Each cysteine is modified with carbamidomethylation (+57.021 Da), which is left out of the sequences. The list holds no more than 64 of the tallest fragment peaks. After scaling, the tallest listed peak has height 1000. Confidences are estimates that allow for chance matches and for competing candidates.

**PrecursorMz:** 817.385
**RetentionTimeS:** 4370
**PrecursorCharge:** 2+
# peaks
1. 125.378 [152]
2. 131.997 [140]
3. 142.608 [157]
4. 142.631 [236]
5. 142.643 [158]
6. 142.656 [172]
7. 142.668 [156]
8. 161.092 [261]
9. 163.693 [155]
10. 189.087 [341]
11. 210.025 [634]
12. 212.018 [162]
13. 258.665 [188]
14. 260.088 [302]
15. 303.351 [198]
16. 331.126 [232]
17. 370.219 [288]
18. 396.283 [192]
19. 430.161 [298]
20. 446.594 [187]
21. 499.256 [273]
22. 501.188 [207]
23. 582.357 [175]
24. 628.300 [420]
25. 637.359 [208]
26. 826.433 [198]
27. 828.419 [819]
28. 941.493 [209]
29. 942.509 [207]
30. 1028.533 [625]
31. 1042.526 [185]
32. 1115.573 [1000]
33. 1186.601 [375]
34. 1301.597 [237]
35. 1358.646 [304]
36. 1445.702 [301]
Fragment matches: y3+ +TNK(+8) at 370.219, y4+ +E at 499.256, y5+ +E at 628.300, y7+ +SI at 828.419, y8+ +L at 941.493, y9+ +S at 1028.533, y10+ +S at 1115.573, y11+ +A at 1186.601, y13+ +GD at 1358.646, y14+ +S at 1445.702, b2+ +TS at 189.087, b5-H2O+ at 430.161, b6-H2O+ at 501.188, a2+ at 161.092, internal-SGD at 260.088, internal-SGDA at 331.126
Putative IDs:
- TSSGDASSLSIEETNK(+8): 99%
Chemical formula: C58[13C]6H108N16[15N]2O31 | Cleavages seen: 10 of 15 | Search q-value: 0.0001 | From protein: U4/U6.U5 tri-snRNP-associated protein 1 (SART1, O43290) | Location: 110-125 | Organism: Homo sapiens | Precursor neutral mass: 1632.755 Da | Order not fixed by the main ion series: T1-S2, G4-D5, S10-I11, T14-K16

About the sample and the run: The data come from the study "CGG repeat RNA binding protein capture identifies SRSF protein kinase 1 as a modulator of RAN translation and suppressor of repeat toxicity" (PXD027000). The sample material stems from Homo sapiens. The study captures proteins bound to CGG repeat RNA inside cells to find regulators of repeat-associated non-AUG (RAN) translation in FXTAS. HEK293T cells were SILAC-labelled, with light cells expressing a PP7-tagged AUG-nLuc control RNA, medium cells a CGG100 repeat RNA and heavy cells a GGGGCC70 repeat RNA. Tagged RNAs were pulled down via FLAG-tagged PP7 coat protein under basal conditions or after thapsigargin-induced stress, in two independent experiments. The sample: strain: HEK293T; material: cells; extract: FLAG pull-down of PP7-tagged RNA. Digested with trypsin. The measurements used Orbitrap Fusion as the mass spectrometer and HCD for fragmentation.